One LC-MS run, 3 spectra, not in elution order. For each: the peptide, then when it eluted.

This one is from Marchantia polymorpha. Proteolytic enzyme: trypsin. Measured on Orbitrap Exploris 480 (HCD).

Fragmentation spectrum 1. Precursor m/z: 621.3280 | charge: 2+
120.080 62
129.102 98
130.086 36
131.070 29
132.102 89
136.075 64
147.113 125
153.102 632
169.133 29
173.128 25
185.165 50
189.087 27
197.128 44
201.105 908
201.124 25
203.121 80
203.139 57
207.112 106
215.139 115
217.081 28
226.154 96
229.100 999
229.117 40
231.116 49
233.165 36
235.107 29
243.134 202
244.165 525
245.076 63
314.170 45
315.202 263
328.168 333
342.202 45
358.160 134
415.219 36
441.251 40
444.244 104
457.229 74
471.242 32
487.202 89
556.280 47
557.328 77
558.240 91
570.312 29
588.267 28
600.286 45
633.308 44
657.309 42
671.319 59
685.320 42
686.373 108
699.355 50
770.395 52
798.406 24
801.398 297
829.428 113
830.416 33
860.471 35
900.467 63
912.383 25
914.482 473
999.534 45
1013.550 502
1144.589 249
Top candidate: PMVIDELEAPK (0.90)
Assigned peaks: y1-18 129.102, y1-17 130.086, y1 147.113, a2 201.105, int(ID-28) 201.124, int(MV-28) 203.121, int(EL-28) 215.139, int(DE-28) 217.081, y2-18 226.154, b2 229.100, int(ID) 229.117, int(MV) 231.116, int(EL) 243.134, y2 244.165, int(DE) 245.076, int(LEA) 314.170, y3 315.202, b3 328.168, int(IDE) 358.160, b4 441.251, y4 444.244, int(VIDE) 457.229, int(IDEL) 471.242, int(DELE) 487.202, b5 556.280, y5 557.328, b6 685.320, y6 686.373, b7 798.406, y7 801.398, y8 914.482, y9 1013.550, y10 1144.589
RT: 80.4 min

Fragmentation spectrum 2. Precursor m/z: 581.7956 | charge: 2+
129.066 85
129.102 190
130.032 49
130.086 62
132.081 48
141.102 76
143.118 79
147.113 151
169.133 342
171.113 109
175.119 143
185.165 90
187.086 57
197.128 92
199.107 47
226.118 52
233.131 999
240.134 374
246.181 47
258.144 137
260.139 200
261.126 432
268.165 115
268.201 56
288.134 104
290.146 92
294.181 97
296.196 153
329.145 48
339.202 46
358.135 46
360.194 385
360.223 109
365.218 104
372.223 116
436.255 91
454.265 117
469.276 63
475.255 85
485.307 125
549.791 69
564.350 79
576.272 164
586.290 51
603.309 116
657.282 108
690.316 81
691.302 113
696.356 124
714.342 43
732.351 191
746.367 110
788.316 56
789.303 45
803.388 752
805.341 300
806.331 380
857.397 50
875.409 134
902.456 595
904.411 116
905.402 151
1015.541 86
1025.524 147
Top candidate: M[Oxidation]LVAEQDNVK (0.90)
Assigned peaks: y1-18 129.102, y1-17 130.086, int(VA-28) 143.118, y1 147.113, int(VA) 171.113, b2-64 197.128, a2 233.131, y2 246.181, b2 261.126, b3-64 296.196, int(AEQ) 329.145, int(QDN) 358.135, b3 360.194, y3 360.223, y4 475.255, p-64^2+ 549.791, y5 603.309, y6-18 714.342, y6 732.351, y7 803.388, y8 902.456, y9 1015.541
RT: 36.1 min

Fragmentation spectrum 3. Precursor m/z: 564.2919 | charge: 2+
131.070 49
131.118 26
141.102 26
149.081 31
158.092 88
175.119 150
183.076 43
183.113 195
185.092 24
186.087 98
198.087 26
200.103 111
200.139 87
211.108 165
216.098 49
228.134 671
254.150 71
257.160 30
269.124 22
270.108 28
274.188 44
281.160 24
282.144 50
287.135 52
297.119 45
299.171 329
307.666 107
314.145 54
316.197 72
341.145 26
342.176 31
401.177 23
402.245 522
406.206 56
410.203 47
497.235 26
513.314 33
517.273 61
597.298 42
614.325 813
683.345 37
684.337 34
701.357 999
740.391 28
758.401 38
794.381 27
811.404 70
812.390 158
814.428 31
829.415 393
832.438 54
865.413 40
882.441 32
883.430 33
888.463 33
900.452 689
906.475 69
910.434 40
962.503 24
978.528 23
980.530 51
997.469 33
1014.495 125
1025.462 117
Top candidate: LNAQSPDGAVR (0.99)
Assigned peaks: y1-17 158.092, y1 175.119, int(SP) 185.092, int(NA) 186.087, int(QS-18) 198.087, int(AQ) 200.103, a2 200.139, b2-17 211.108, int(QS) 216.098, b2 228.134, y2-17 257.160, int(AQS-18) 269.124, int(PDG) 270.108, y2 274.188, b3-18 281.160, b3-17 282.144, int(AQS) 287.135, b3 299.171, y6^2+ 307.666, int(NAQ) 314.145, int(PDGA) 341.145, y7-18^2+ 342.176, int(NAQS) 401.177, y4 402.245, y8-18^2+ 406.206, b4-17 410.203, b5-17 497.235, y5 517.273, y6-17 597.298, y6 614.325, y7-18 683.345, y7-17 684.337, y7 701.357, y8-18 811.404, y8-17 812.390, y8 829.415, y9-18 882.441, y9-17 883.430, y9 900.452, y10-17 997.469, y10 1014.495
RT: 33.5 min